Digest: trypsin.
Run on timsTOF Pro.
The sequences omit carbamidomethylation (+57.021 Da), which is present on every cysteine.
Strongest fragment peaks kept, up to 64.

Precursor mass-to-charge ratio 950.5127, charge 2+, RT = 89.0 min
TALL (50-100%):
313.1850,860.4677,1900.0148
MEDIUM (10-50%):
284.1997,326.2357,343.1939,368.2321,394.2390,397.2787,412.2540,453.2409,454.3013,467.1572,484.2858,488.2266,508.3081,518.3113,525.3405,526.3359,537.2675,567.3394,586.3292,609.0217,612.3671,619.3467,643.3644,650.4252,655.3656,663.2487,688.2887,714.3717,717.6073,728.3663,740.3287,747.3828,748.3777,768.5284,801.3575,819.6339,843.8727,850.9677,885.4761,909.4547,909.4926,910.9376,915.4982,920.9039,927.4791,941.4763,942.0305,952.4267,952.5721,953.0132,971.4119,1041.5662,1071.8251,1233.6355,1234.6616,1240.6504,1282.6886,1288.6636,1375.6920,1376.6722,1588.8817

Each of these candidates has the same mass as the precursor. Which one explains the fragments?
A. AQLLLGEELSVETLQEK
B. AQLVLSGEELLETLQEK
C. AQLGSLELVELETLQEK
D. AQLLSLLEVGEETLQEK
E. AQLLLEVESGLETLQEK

Pick B, AQLVLSGEELLETLQEK. Matches among the b and y ions: 4 for A, 11 for B, 5 for C, 4 for D and 5 for E.

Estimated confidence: very strong, 99%
Assignments: 313.1850 b3+ | 343.1939 TLQ internal | 394.2390 b4-H2O+ | 412.2540 b4+ | 454.3013 QLVL internal | 508.3081 b5-NH3+ | 525.3405 b5+ | 612.3671 b6+ | 747.3828 y6+ | 850.9677 y15++ | 860.4677 y7+ | 909.4547 b9-H2O+ | 927.4791 b9+ | 1282.6886 b12+ | 1288.6636 y11+ | 1375.6920 y12+ | 1900.0148 p+